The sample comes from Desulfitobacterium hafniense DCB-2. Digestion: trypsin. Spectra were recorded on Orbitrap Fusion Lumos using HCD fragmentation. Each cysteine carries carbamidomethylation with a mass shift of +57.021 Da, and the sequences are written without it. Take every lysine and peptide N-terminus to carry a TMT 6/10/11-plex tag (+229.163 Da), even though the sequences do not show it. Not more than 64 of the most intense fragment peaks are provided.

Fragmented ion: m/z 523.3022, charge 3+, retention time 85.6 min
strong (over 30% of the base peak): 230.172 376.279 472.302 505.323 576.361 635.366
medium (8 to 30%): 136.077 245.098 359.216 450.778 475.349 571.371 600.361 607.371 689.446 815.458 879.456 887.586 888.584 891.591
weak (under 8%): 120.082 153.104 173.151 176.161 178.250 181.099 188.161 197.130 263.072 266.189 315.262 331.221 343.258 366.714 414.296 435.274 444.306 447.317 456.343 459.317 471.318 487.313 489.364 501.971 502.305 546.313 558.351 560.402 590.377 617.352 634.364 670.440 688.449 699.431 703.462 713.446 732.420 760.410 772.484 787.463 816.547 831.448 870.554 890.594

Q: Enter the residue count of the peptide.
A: A total of 9 residues.

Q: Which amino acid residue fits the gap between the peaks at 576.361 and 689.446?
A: That is a gap of 113.085, so it matches leucine or isoleucine (L/I) (residue mass 113.084).

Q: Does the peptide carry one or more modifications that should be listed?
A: Yes. Modification(s): oxidation on M5.

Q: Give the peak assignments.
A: 376.279 [y1] | 505.323 [y2] | 576.361 [y3] | 689.446 [y4] | 359.216 [b1] | 472.302 [b2] | 635.366 [b3] | 732.420 [b4] | 879.456 [b5] | 487.313 [y2-H2O] | 558.351 [y3-H2O] | 772.484 [y5-CH4SO] | 617.352 [b3-H2O] | 815.458 [b5-CH4SO] | 331.221 [a1] | 444.306 [a2] | 607.371 [a3] | 501.971 [p-CH4SO^3] | 245.098 [int PM[Oxidation]] | 136.077 [imm(Y)] | 230.172 [whole tag]

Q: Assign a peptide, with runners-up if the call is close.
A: ELYPM[Oxidation]IAEK, 99%

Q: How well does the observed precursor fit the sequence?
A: The theoretical m/z is 523.2984, which gives an error of +7.3 ppm.

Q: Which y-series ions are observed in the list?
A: y1, y2, y3 and y4.

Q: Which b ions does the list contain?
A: b1, b2, b3, b4 and b5.